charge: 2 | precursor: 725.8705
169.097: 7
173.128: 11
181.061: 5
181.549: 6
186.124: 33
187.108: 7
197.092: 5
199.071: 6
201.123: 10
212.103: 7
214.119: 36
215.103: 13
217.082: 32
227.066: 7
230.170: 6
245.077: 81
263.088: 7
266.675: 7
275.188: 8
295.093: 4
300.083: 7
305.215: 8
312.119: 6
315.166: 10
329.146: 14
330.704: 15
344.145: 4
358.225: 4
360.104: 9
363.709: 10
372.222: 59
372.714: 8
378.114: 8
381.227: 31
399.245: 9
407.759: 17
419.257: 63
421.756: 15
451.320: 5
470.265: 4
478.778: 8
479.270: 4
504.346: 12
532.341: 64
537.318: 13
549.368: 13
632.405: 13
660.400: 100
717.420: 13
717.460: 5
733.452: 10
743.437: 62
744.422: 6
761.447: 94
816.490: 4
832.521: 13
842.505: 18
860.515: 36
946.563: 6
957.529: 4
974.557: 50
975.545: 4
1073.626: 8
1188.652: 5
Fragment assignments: {"263.088": "y2", "378.114": "y3", "419.257": "b1", "532.341": "b2", "660.400": "b3", "761.447": "b4", "860.515": "b5", "974.557": "b6", "1073.626": "b7", "1188.652": "b8", "245.077": "y2-H2O", "360.104": "y3-H2O", "743.437": "b4-H2O", "744.422": "b4-NH3", "842.505": "b5-H2O", "957.529": "b6-NH3", "504.346": "a2", "632.405": "a3", "733.452": "a4", "832.521": "a5", "946.563": "a6", "173.128": "int. TV-CO", "186.124": "int. VN-CO", "187.108": "int. VD-CO", "201.123": "int. TV", "214.119": "int. VN", "215.103": "int. VD", "315.166": "int. TVN", "329.146": "int. NVD", "344.145": "int. VDE", "305.215": "intact tag"}
Ranking:
1. (+304.21)-NLQTVNVDEN(+0.98) 0.99
Modified residues: a TMTpro tag on the N-terminus and deamidation on N10 | Calculated monoisotopic mass: 1449.7272 Da | Precursor error: -0.5 ppm | Share of listed intensity explained: 70% | Backbone bonds with an ion: 8 of 9 | From protein: Large ribosomal subunit protein eL31 (Rpl31, P62900) | Taxon: Mus musculus | Neutral mass: 1449.726 Da | Stretches of unproven order: E9-N10

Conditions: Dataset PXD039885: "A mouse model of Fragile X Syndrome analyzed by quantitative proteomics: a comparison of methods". Derived from Mus musculus. Experimental condition: material: cerebellum; tmt mix: wild type and Fmr1 knockout. The digesting enzyme was trypsin. Spectra were recorded on Orbitrap Eclipse using HCD fragmentation.